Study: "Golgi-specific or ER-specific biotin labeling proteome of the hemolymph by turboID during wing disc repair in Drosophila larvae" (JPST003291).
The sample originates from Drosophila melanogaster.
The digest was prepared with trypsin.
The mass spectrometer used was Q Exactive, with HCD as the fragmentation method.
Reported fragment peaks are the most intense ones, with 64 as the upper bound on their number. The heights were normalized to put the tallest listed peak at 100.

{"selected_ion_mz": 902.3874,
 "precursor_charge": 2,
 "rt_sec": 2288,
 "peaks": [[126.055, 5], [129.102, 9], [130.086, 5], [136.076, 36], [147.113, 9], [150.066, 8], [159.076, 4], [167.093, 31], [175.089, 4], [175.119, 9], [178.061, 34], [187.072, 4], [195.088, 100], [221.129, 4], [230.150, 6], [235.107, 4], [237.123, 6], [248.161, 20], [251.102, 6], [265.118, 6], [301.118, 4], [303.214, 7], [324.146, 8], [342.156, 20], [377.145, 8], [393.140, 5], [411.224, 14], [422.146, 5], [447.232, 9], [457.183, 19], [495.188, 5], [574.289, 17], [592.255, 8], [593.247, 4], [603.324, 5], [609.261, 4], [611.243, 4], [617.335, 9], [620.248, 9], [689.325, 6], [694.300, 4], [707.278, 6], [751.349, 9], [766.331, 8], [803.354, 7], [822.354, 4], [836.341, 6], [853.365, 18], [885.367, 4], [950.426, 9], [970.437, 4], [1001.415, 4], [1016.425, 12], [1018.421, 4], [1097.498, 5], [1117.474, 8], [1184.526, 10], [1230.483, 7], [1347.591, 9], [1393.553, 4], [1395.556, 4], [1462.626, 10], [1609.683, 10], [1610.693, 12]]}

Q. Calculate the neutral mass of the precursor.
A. That works out to 1802.760 Da: (m/z − 1.00728) × 2.

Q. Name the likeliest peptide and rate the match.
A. GHFDYSFFNDYYTK
Reliability: 99%

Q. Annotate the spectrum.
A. 147.113 y1, 248.161 y2, 411.224 y3, 574.289 y4, 803.354 y6, 950.426 y7, 1097.498 y8, 1184.526 y9, 1347.591 y10, 1462.626 y11, 1609.683 y12, 195.088 b2, 342.156 b3, 457.183 b4, 620.248 b5, 707.278 b6, 1001.415 b8, 1230.483 b10, 1393.553 b11, 129.102 y1-H2O, 130.086 y1-NH3, 230.150 y2-H2O, 324.146 b3-H2O, 836.341 b7-H2O, 167.093 a2, 592.255 a5, 235.107 SF internal, 237.123 YT-CO internal, 251.102 YS internal, 265.118 YT internal, 377.145 FND internal, 393.140 NDY internal, 136.076 Y immonium, 1610.693 y12+i